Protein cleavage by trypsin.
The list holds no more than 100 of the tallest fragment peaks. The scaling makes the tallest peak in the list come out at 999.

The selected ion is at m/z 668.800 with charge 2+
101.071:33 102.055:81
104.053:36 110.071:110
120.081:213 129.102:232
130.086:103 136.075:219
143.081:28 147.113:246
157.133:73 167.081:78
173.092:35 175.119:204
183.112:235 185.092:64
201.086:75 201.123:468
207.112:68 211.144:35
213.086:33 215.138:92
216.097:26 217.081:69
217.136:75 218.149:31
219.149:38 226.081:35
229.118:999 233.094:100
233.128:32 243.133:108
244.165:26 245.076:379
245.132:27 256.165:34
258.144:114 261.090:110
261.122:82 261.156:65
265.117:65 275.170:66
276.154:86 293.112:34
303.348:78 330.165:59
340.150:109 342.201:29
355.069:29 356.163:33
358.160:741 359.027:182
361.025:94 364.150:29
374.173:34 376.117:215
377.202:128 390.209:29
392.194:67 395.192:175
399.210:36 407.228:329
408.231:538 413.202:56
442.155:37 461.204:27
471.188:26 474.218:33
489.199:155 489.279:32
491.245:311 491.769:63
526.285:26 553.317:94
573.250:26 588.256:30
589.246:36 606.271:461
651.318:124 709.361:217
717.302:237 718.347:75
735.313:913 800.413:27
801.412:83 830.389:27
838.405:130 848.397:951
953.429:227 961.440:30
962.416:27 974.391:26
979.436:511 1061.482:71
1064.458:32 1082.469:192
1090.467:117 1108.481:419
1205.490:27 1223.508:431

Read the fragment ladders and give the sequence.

The precursor ion (m/z 668.800, charge 2+) has a neutral mass of 1335.585 Da.

y series, read from the C-terminus, starting from water plus a proton (19.018):
y1 147.113: +128.095 = K
y2 276.154: +129.041 = E
y3 377.202: +101.048 = T
y4 491.245: +114.043 = N
y5 606.271: +115.026 = D
y6 735.313: +129.042 = E
y7 848.397: +113.084 = L/I
y8 979.436: +131.039 = M
y9 1108.481: +129.045 = E
y10 1223.508: +115.027 = D
From the final y ion to the whole peptide (MH+): 113.08 = L/I

Start at 1.007 (a proton) and follow the b series from the N-terminus:
b2 229.118: +228.111 = perhaps D + L/I, or E + V, or M + P (order unknown)
b3 358.160: +129.042 = E
b4 489.199: +131.039 = M

The peptide in the match is LDEMLEDNTEK, at 1335.586 Da by calculation. Note that the steps do not separate L from I.

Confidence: near certain, 99%
Labelled peaks: 102.055 (Imm-E), 104.053 (Imm-M), 129.102 (y1-H2O), 130.086 (y1-NH3), 147.113 (y1), 201.123 (a2), 215.138 (internal LE-CO), 216.097 (internal NT), 217.081 (internal DE-CO), 217.136 (internal ML-CO), 229.118 (b2), 233.094 (internal EM-CO), 243.133 (internal LE), 245.076 (internal DE), 245.132 (internal ML), 258.144 (y2-H2O), 261.090 (internal EM), 276.154 (y2), 330.165 (a3), 340.150 (b3-H2O), 356.163 (internal EML-H2O), 358.160 (b3), 374.173 (internal EML), 376.117 (internal DEM), 377.202 (y3), 461.204 (a4), 471.188 (b4-H2O), 474.218 (y4-NH3), 489.199 (b4), 491.245 (y4), 588.256 (y5-H2O), 589.246 (y5-NH3), 606.271 (y5), 717.302 (y6-H2O), 735.313 (y6), 830.389 (y7-H2O), 848.397 (y7), 962.416 (y8-NH3), 979.436 (y8), 1090.467 (y9-H2O), 1108.481 (y9), 1205.490 (y10-H2O), 1223.508 (y10)